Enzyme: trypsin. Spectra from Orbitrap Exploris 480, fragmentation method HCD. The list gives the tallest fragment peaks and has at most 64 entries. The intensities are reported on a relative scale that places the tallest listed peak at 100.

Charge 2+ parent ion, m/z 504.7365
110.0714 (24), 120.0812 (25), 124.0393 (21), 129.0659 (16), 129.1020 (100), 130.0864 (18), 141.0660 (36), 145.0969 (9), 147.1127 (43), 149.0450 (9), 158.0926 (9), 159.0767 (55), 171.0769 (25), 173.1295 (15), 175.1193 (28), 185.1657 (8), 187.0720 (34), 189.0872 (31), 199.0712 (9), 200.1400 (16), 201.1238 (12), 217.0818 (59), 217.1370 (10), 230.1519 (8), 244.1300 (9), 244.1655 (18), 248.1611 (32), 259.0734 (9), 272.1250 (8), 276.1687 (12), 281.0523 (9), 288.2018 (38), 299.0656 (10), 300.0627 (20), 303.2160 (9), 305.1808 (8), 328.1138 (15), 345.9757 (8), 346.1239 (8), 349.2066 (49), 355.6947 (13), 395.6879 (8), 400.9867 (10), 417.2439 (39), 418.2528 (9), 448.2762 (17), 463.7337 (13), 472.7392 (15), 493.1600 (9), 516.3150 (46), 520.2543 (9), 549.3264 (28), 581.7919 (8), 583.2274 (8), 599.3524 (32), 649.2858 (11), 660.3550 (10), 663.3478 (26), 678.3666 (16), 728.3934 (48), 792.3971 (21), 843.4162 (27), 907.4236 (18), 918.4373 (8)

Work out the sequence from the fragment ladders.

The precursor appears at m/z 504.7365 with charge 2+; its neutral mass is 1007.458 Da.

Reading from the C-terminal end, the y series starts at water plus a proton (19.018):
y1 175.1193: +156.1015 = R
y2 288.2018: +113.0825 = L/I
y3 417.2439: +129.0421 = E
y4 516.3150: +99.0711 = V
y5 663.3478: +147.0328 = M(+15.99)
y6 792.3971: +129.0493 = E
y7 907.4236: +115.0265 = D
The last y ion falls 101.04 short of MH+, which corresponds to T

b series from the N-terminal end, starting value H+ (1.007):
b2 217.0818: +216.0745 = possibly C + L/I, or D + T, or E + S (order not shown)
b3 346.1239: +129.0421 = E
b4 493.1600: +147.0361 = M(+15.99)

Matched peptide: TDEM(+15.99)VELR. Calculated mass: 1007.459 Da. Caveat: nothing in these steps tells L from I.

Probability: 99%
Assignments: 217.08 is b2, 728.39 is y6-CH4SO, 516.32 is y4, 417.24 is y3, 288.20 is y2, 599.35 is y5-CH4SO, 189.09 is a2, 175.12 is y1, 843.42 is y7-CH4SO, 663.35 is y5, 792.40 is y6, 907.42 is y7, 328.11 is b3-H2O, 472.74 is precursor-CH4SO²⁺, 158.09 is y1-NH3, 493.16 is b4, 199.07 is b2-H2O, 346.12 is b3